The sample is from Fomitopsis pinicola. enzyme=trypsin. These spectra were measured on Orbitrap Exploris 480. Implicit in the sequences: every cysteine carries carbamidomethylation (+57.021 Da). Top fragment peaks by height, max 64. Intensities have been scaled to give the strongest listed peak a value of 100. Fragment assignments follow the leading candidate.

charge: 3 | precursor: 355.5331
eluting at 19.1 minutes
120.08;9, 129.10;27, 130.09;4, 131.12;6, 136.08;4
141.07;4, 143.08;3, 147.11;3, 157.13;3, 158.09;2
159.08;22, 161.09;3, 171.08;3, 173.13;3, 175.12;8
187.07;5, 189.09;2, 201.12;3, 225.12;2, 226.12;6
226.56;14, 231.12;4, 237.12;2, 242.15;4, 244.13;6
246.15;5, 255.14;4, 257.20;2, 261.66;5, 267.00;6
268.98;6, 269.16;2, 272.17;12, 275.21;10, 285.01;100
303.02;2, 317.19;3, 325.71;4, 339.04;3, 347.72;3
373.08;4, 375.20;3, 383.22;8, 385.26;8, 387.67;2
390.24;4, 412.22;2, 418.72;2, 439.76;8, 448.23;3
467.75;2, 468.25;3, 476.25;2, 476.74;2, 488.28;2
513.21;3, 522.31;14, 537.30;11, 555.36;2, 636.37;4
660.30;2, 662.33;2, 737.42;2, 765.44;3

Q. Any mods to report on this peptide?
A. No, there is none to report.

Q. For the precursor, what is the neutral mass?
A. Mass (neutral) 1063.577 Da, computed as (m/z − 1.00728) × 3.

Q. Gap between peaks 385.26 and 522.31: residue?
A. Spacing 137.05 -> histidine (H), residue mass 137.06.

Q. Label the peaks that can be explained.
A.
175.12 y1 +R
272.17 y2 +P
385.26 y3 +L
522.31 y4 +H
261.66 y4²⁺
325.71 y5²⁺ +K
765.44 y6 +D
383.22 y6²⁺
439.76 y7²⁺ +L
187.07 b2 +DA
158.09 y1-NH3
255.14 y2-NH3
317.19 y5-NH3²⁺
662.33 b6-H2O
159.08 a2

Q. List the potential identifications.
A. DALDKHLPR [99%]

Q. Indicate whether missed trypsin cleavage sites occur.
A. 1 (after K5).